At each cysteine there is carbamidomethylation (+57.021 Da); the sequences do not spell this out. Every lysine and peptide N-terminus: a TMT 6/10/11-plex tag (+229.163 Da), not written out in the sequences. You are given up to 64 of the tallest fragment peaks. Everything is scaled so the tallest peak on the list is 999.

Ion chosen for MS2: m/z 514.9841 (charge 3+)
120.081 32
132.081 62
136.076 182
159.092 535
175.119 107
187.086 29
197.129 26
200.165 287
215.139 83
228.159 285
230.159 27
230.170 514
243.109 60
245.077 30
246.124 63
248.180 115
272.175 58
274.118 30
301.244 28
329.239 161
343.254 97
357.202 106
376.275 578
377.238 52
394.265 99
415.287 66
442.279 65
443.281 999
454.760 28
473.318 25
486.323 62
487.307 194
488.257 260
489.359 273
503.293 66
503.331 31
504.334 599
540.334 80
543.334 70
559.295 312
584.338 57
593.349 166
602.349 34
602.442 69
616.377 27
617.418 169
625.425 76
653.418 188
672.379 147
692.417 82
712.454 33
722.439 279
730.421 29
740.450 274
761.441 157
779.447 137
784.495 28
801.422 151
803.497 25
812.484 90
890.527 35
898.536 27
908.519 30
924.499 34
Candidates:
1) VNPLSWIQK: almost certain, 99%
Modifications: only the fixed ones | Calculated mass: 1541.9335 Da | Bond coverage: 8 of 8 | Protein match: Disco-interacting protein 2 homolog C (DIP2C, Q9Y2E4) | Protein positions: 572-580 | Protein's organism: Homo sapiens
Peak assignments:
mz,ion
159.092,imm W
230.170,tag ion
246.124,internal-SW-CO
274.118,internal-SW
301.244,a1
329.239,b1
376.275,y1
415.287,a2
443.281,b2
486.323,y2-H2O
487.307,y2-NH3
504.334,y2
540.334,b3
617.418,y3
625.425,a4
653.418,b4
712.454,a5
722.439,b5-H2O
740.450,b5
803.497,y4
890.527,y5
908.519,b6-H2O

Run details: Species sampled: Homo sapiens. Sample details: material: lung tissue; clinical group: never-smoker lung adenocarcinoma without EGFR or ALK alteration; extract: tryptic peptides, high-pH reversed-phase fraction, global proteome; fraction: 8. The digesting enzyme was trypsin. Acquisition: HCD on Q Exactive.